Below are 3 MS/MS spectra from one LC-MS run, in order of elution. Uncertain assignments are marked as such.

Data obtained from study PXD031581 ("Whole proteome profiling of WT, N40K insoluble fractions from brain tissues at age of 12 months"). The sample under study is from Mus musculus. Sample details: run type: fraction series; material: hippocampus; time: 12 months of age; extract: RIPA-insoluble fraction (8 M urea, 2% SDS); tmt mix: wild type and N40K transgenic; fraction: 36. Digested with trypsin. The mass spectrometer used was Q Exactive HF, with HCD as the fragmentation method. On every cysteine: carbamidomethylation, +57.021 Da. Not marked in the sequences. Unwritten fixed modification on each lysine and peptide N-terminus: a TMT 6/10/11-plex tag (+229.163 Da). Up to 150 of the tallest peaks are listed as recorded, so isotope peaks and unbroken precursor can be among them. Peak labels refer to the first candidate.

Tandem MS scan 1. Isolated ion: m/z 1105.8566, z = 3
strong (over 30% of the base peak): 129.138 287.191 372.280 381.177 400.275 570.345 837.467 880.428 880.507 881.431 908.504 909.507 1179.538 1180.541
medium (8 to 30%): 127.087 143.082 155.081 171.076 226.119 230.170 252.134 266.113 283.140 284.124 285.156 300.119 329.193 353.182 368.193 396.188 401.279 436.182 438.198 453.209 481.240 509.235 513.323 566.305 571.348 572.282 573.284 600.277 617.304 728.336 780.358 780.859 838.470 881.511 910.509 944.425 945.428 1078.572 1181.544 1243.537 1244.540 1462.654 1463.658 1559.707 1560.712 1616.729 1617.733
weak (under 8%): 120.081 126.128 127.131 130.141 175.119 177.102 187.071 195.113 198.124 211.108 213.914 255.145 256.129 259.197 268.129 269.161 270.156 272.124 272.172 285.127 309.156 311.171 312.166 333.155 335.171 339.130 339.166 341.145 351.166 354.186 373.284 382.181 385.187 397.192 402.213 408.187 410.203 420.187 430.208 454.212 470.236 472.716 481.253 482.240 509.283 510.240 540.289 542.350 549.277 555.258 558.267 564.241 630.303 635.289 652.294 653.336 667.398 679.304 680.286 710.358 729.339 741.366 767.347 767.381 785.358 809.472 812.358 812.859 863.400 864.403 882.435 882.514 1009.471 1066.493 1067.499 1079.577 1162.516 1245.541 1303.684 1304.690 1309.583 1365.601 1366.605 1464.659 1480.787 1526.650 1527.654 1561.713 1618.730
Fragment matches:
175.119 y1 +R
272.172 y2 +P
329.193 y3 +G
630.303 y6 +GPM(ox)
944.425 y10
472.716 y10++
1243.537 y13 +P(ox)GE
1526.650 y16 +PGE
812.358 y17++ +P
287.191 b1 +G
400.275 b2 +L
513.323 b3 +P(ox)
570.345 b4 +G
667.398 b5 +P
837.467 b7 +P(ox)G
908.504 b8 +A
1078.572 b10 +P(ox)G
1303.684 b12 +PQ
255.145 y2-NH3
312.166 y3-NH3
509.283 y5-CH4SO
566.305 y6-CH4SO
653.336 y7-CH4SO
710.358 y8-CH4SO
767.381 y9-CH4SO
880.428 y10-CH4SO
1009.471 y11-CH4SO
1066.493 y12-CH4SO
1179.538 y13-CH4SO
1365.601 y15-CH4SO
1462.654 y16-CH4SO
1559.707 y17-CH4SO
780.358 y17-CH4SO++
1616.729 y18-CH4SO
259.197 a1
372.280 a2
542.350 a4
809.472 a7
880.507 a8
252.134 internal GPP
266.113 internal PGE-H2O
268.129 internal P(ox)GP
283.140 internal GPQ
284.124 internal PGE
300.119 internal GEP(ox)
309.156 internal GPPG
333.155 internal QGF
339.166 internal PP(ox)GA
381.177 internal P(ox)GPP(ox)
396.188 internal P(ox)GPQ
430.208 internal PQGF
438.198 internal P(ox)GPP(ox)G
453.209 internal P(ox)GPQG
509.235 internal P(ox)GPP(ox)GA
558.267 internal PQGFQ
600.277 internal P(ox)GPQGF
120.081 imm(F)
230.170 cleaved tag
126.128 reporter ion
127.131 reporter ion
129.138 reporter ion
130.141 reporter ion
285.127 internal PGE isotope
373.284 a2 isotope
382.181 internal P(ox)GPP(ox) isotope
397.192 internal P(ox)GPQ isotope
401.279 b2 isotope
454.212 internal P(ox)GPQG isotope
510.240 internal P(ox)GPP(ox)GA isotope
571.348 b4 isotope
780.859 y17-CH4SO++ isotope
812.859 y17++ isotope
838.470 b7 isotope
881.431 y10-CH4SO isotope
881.511 a8 isotope
882.435 y10-CH4SO 2nd isotope
882.514 a8 2nd isotope
909.507 b8 isotope
910.509 b8 2nd isotope
945.428 y10 isotope
1067.499 y12-CH4SO isotope
1079.577 b10 isotope
1180.541 y13-CH4SO isotope
1181.544 y13-CH4SO 2nd isotope
1244.540 y13 isotope
1245.541 y13 2nd isotope
1304.690 b12 isotope
1366.605 y15-CH4SO isotope
1463.658 y16-CH4SO isotope
1464.659 y16-CH4SO 2nd isotope
1527.654 y16 isotope
1560.712 y17-CH4SO isotope
1561.713 y17-CH4SO 2nd isotope
1617.733 y18-CH4SO isotope
1618.730 y18-CH4SO 2nd isotope
Leading candidate: GLP(ox)GPP(ox)GAP(ox)GPQGFQGPPGEP(ox)GEP(ox)GGSGPM(ox)GPR
Reliability: uncertain, 50%
Runners-up: GLP(ox)GPP(ox)GAP(ox)GPQGFQGPPGEP(ox)GEP(ox)GGSGP(ox)MGPR - outside chance, 20%
Same sequence; the site is what is uncertain.

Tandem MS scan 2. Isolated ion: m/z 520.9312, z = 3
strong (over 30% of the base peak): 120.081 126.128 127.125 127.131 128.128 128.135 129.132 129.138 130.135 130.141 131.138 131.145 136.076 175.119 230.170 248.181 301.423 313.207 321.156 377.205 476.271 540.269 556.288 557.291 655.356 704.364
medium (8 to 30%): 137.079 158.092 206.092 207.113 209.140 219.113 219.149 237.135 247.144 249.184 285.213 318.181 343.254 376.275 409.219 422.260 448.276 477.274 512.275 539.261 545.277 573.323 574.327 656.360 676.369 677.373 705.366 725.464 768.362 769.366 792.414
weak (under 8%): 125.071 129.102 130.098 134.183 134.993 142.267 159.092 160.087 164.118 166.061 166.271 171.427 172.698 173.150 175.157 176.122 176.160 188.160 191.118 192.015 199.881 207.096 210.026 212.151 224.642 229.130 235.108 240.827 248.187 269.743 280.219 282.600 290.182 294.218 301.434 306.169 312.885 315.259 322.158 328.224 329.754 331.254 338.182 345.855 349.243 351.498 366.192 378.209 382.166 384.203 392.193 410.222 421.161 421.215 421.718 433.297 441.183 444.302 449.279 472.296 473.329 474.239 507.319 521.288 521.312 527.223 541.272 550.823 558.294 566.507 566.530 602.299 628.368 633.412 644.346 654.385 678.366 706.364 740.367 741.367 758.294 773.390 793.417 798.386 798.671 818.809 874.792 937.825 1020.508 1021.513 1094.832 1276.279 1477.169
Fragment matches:
175.119 y1 +R
338.182 y2 +Y
409.219 y3 +A
556.288 y4 +F
655.356 y5 +V
792.414 y6 +H
1020.508 y8 +PM
377.205 b1 +M(ox)
540.269 b2 +Y
768.362 b4 +PM
158.092 y1-NH3
321.156 y2-NH3
392.193 y3-NH3
539.261 y4-NH3
476.271 b2-CH4SO
573.323 b3-CH4SO
704.364 b4-CH4SO
512.275 a2
740.367 a4
318.181 internal VFA
384.203 internal HVF
120.081 imm(F)
136.076 imm(Y)
230.170 cleaved tag
126.128 reporter ion
127.125 reporter ion
127.131 reporter ion
128.128 reporter ion
128.135 reporter ion
129.132 reporter ion
129.138 reporter ion
130.135 reporter ion
130.141 reporter ion
131.138 reporter ion
131.145 reporter ion
137.079 imm(Y) isotope
176.122 y1 isotope
322.158 y2-NH3 isotope
378.209 b1 isotope
410.222 y3 isotope
477.274 b2-CH4SO isotope
541.272 b2 isotope
557.291 y4 isotope
558.294 y4 2nd isotope
574.327 b3-CH4SO isotope
656.360 y5 isotope
705.366 b4-CH4SO isotope
706.364 b4-CH4SO 2nd isotope
741.367 a4 isotope
769.366 b4 isotope
793.417 y6 isotope
1021.513 y8 isotope
Leading candidate: M(ox)YPMHVFAYR with an M+1 precursor
Reliability: secure, 99%
Elemental formula: C70[13C]4H107N16[15N]O16S2
Explained intensity: 69%
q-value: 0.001
Taxon: Mus musculus

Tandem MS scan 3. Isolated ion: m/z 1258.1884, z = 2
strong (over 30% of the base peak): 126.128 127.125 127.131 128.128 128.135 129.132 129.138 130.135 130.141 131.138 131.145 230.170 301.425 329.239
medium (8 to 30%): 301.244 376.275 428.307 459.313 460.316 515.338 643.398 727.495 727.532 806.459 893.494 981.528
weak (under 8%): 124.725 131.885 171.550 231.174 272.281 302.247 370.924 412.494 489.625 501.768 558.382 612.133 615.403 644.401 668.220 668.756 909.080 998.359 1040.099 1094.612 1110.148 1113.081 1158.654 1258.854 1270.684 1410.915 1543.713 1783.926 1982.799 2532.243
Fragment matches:
376.275 y1 +K
329.239 b1 +V
428.307 b2 +V
515.338 b3 +S
643.398 b4 +Q
806.459 b5 +Y
893.494 b6 +S
301.244 a1
615.403 a4
230.170 cleaved tag
126.128 reporter ion
127.125 reporter ion
127.131 reporter ion
128.128 reporter ion
128.135 reporter ion
129.132 reporter ion
129.138 reporter ion
130.135 reporter ion
130.141 reporter ion
131.138 reporter ion
131.145 reporter ion
231.174 cleaved tag isotope
302.247 a1 isotope
644.401 b4 isotope
Leading candidate: VVSQYSSLLSPM(ox)SVNAVMK with an M+1 precursor
Reliability: uncertain, 40%
Runners-up: VVSQYSSLLSPMSVNAVM(ox)K with an M+1 precursor - outside chance, 35%; VVSQYSSLLSP(ox)MSVNAVMK with an M+1 precursor - outside chance, 5%; VVSQYSSLLSPM(ox)SVN(deam)AVMK - outside chance, 5%
Taxon: Mus musculus